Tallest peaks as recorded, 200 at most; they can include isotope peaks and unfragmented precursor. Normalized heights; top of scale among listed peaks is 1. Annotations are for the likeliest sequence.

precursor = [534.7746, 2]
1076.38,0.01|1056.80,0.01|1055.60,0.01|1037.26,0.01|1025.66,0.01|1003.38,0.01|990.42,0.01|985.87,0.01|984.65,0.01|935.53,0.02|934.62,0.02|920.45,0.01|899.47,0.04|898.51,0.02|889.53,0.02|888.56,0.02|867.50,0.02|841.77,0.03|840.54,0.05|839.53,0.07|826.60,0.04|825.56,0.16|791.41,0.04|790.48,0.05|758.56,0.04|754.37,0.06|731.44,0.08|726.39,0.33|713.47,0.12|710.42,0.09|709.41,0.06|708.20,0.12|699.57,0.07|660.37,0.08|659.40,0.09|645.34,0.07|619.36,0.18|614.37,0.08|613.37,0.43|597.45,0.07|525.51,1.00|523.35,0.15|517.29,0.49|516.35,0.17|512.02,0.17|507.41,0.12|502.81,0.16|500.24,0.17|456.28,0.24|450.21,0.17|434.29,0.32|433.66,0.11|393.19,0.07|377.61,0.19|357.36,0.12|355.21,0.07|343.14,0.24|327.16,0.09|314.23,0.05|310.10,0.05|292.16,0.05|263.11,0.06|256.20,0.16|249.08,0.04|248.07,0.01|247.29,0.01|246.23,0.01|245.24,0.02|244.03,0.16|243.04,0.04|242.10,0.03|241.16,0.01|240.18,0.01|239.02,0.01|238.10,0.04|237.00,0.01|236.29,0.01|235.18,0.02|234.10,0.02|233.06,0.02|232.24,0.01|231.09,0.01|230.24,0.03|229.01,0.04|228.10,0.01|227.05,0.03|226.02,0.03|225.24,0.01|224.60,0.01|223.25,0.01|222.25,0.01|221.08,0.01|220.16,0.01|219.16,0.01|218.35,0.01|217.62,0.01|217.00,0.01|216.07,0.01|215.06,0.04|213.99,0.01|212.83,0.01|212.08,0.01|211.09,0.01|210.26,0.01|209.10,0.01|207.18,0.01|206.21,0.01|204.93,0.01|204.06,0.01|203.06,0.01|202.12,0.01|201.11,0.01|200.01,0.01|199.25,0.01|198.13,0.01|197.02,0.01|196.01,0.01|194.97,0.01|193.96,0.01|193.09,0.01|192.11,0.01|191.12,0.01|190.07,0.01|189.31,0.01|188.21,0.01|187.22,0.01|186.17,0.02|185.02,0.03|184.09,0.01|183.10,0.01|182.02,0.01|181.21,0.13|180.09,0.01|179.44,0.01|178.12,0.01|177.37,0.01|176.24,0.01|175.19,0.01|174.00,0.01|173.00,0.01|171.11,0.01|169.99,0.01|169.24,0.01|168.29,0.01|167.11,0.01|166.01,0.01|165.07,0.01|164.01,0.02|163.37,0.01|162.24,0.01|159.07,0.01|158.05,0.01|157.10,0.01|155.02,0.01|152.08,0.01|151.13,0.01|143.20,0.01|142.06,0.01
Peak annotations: 181.21 -> y1+ +R[Label:13C(6)], 238.10 -> y2+ +G, 450.21 -> y4+ +PD, 613.37 -> y5+ +Y, 726.39 -> y6+ +I, 825.56 -> y7+ +V, 244.03 -> b2+ +DQ, 343.14 -> b3+ +V, 456.28 -> b4+ +I, 619.36 -> b5+ +Y, 888.56 -> b8+ +PDG, 226.02 -> b2-H2O+, 525.51 -> parent-H2O++, 614.37 -> y5+ M+1, 826.60 -> y7+ M+1
Best hit: DQVIYPDGR[Label:13C(6)], firm, 99%
Elemental formula: C40[13C]6H71N13O16; Monoisotopic mass: 1067.5343 Da; Precursor error: +0.3 ppm; Matched intensity: 40%; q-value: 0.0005; Protein match: ATP-binding cassette sub-family D member 3 (ABCD3, P28288); Protein positions: 521-529; Species: Homo sapiens; Order not shown by the fragments: D1-Q2, P6-D7

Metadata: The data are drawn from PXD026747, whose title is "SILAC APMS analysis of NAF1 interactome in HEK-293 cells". Material from Homo sapiens was analysed. Experimental condition: strain: Flp-In T-REx 293; material: cells; time: 3 h induction. The protein sample was treated with trypsin for digestion. The peptides were measured on LTQ Orbitrap Elite. MS2 resolution: low (0.5 m/z tolerance).